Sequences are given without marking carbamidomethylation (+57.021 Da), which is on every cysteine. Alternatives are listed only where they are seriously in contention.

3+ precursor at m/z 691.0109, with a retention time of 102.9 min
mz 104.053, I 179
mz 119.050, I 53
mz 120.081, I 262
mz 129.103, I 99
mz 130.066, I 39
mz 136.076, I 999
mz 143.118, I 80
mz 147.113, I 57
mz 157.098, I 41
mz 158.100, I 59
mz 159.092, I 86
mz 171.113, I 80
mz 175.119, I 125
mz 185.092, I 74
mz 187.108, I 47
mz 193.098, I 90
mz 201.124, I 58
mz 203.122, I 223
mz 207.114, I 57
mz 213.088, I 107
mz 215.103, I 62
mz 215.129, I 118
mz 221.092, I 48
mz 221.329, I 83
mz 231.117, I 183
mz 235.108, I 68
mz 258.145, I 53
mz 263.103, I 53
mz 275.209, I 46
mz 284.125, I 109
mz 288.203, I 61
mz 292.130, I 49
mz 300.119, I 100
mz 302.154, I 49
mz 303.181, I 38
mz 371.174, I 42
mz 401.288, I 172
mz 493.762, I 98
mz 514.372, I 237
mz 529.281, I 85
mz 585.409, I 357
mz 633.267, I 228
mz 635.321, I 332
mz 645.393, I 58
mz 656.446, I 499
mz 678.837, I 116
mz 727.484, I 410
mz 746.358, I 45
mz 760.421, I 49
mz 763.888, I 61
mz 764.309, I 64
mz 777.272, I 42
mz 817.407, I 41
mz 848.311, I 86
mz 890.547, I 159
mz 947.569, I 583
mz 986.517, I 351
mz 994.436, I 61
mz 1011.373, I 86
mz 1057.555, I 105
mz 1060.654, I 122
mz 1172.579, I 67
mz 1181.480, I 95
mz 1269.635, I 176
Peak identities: 175.12 = y1 | 288.20 = y2 | 401.29 = y3 | 514.37 = y4 | 585.41 = y5 | 656.45 = y6 | 727.48 = y7 | 890.55 = y8 | 947.57 = y9 | 1060.65 = y10 | 215.10 = b2 | 777.27 = b7 | 848.31 = b8 | 1011.37 = b9 | 1181.48 = b11 | 284.13 = b3-H2O | 187.11 = a2 | 143.12 = internal LG-CO | 171.11 = internal LG | 193.10 = internal GY-CO | 207.11 = internal AY-CO | 221.09 = internal GY | 235.11 = internal AY | 292.13 = internal GYA | 104.05 = immonium M | 136.08 = immonium Y
Plausible peptides:
* VDSDMNDAYLGYAAAIILR (0.99)
Modifications: none
Precursor mass error: +0.8 ppm
Share of listed intensity explained: 56%
Bonds covered: 13 of 18
Taxon: Homo sapiens
Neutral mass: 2070.011 Da
Order taken from the database: V1-D2, S3-D7

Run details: The sample derives from Homo sapiens. Conditions of this sample: material: kidney tissue; method: LC-MS/MS, Q Exactive HF. The proteins were cleaved with trypsin. Fragmentation was done with HCD.